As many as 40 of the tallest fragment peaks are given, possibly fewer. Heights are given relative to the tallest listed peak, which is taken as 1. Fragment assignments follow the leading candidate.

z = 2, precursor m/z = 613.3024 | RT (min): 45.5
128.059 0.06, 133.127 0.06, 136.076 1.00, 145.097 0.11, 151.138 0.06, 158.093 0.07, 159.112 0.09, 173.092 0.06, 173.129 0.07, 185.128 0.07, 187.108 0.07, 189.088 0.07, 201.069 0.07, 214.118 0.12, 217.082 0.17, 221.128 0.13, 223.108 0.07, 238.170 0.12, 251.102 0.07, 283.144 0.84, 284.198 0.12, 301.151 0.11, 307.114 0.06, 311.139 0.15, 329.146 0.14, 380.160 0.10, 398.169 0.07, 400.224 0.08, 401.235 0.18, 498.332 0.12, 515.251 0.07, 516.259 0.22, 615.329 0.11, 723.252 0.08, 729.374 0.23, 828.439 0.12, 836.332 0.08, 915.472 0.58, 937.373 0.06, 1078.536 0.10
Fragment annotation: 151.138 = y1 +K[+4.0251], 238.170 = y2 +S, 401.235 = y3 +Y, 516.259 = y4 +D, 615.329 = y5 +V, 729.374 = y6 +N, 828.439 = y7 +V, 915.472 = y8 +S, 1078.536 = y9 +Y, 311.139 = b2 +FY, 398.169 = b3 +S, 133.127 = y1-H2O, 380.160 = b3-H2O, 283.144 = a2, 159.112 = SV-CO internal, 187.108 = SV internal, 214.118 = VN internal, 223.108 = YS-CO internal, 251.102 = YS internal, 301.151 = SVN internal, 329.146 = NVD internal, 136.076 = imm Y
Candidate: FYSVNVDYSK[+4.0251]
Conf.: 90%
Mods: a SILAC label on K10 | Elemental formula: C57H76[2H]4N12O18 | Precursor error: -5.1 ppm | Cleavages seen: 9 of 9 | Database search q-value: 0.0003 | Source protein: Cytochrome c oxidase subunit NDUFA4 (NDUFA4, O00483) | Stretches of unproven order: none

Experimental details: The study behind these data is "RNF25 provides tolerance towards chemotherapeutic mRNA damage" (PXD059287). Sample: Homo sapiens. Conditions of this sample: strain: HAP1; material: cells; dose: 5 µM; time: 4 hours; extract: diGly (ubiquitin remnant) peptide enrichment. The sample was digested using trypsin. The fragmentation method was HCD, and the measurements were made on Q Exactive Plus.